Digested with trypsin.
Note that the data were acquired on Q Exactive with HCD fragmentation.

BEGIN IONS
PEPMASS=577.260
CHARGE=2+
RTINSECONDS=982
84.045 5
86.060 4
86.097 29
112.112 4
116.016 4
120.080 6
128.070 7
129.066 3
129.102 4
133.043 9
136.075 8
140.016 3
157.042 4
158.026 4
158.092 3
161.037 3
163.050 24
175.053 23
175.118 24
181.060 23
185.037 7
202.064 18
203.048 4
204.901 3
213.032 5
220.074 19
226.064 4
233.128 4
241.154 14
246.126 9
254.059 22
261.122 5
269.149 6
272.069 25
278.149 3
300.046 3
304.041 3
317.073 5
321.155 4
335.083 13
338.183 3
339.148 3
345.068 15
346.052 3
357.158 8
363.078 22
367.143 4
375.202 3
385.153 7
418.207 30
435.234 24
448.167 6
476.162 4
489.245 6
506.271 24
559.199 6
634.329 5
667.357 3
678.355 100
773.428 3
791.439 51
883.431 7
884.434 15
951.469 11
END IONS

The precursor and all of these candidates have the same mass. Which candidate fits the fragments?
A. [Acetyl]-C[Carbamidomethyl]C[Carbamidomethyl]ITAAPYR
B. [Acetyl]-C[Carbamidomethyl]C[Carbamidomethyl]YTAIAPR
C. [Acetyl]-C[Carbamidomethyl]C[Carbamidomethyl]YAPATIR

A, sequence [Acetyl]-C[Carbamidomethyl]C[Carbamidomethyl]ITAAPYR.

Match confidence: 0.90
Explained peaks: 678.355 (y_6), 791.439 (y_7), 418.207 (y_3-NH3), 86.097 (L/I immonium), 435.234 (y_3), 175.118 (y_1), 506.271 (y_4), 175.053 (a_1), 363.078 (b_2), 345.068 (b_2-H2O), 335.083 (a_2), 951.469 (y_8), 133.043 (C(cam) immonium), 136.075 (Y immonium), 448.167 (a_3), 559.199 (b_4-H2O), 489.245 (y_4-NH3), 261.122 (internal PY), 476.162 (b_3), 233.128 (internal PY-CO), 321.155 (y_2-NH3), 203.048 (b_1), 158.092 (y_1-NH3), 773.428 (y_7-H2O), 338.183 (y_2)